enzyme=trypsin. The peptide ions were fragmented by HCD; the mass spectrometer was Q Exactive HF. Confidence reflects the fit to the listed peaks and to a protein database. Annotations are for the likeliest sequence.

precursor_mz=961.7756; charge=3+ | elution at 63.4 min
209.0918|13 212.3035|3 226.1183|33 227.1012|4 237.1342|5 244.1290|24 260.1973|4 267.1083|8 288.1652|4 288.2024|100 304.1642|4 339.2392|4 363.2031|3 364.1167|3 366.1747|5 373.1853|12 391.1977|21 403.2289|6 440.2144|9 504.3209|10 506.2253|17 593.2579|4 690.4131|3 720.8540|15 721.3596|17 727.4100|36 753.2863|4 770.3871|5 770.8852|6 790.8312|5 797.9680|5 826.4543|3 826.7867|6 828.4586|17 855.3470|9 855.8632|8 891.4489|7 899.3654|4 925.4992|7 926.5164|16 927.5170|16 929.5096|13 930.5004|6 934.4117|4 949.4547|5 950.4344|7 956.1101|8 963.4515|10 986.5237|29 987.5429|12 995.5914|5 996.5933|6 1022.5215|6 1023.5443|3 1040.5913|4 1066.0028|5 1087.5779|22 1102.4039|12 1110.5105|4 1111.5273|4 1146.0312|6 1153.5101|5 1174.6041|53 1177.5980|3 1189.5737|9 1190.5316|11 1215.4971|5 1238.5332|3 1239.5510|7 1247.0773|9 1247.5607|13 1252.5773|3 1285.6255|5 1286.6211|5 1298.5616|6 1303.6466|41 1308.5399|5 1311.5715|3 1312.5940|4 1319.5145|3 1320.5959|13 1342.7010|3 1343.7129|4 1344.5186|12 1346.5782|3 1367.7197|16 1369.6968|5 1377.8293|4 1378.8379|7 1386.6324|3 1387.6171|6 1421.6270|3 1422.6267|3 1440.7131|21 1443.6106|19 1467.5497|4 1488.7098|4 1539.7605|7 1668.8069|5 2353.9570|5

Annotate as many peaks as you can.
y2	288.2024
y3	403.2289
y6	727.4100
y7	828.4586
y8	929.5096
y9	986.5237
y10	1087.5779
y11	1174.6041
y12	1303.6466
y13	1440.7131
y13^2	720.8540
y14	1539.7605
y14^2	770.3871
y15	1668.8069
y16^2	891.4489
y18^2	1022.5215
y19^2	1066.0028
y20^2	1146.0312
y21^2	1189.5737
y22^2	1247.0773
y23^2	1320.5959
b2	244.1290
b3	391.1977
b4	506.2253
b5	593.2579
b6	753.2863
b9	1102.4039
b10	1215.4971
b11	1344.5186
b12	1443.6106
b13^2	790.8312
b14^2	855.3470
b23^2	1298.5616
y12-18	1285.6255
y12-17	1286.6211
y22-17^2	1238.5332
y23-18^2	1311.5715
b2-18	226.1183
b2-17	227.1012
b3-18	373.1853
b24-17^2	1346.5782
a3	363.2031
p-17^3	956.1101
VH internal	237.1342
HE internal	267.1083
EVH internal	366.1747
PNID internal	440.2144
y13^2 isotope	721.3596
y14^2 isotope	770.8852

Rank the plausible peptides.
1) DKFDSC(+57.02)SFDLEVHESTGTTPNIDIR | 99%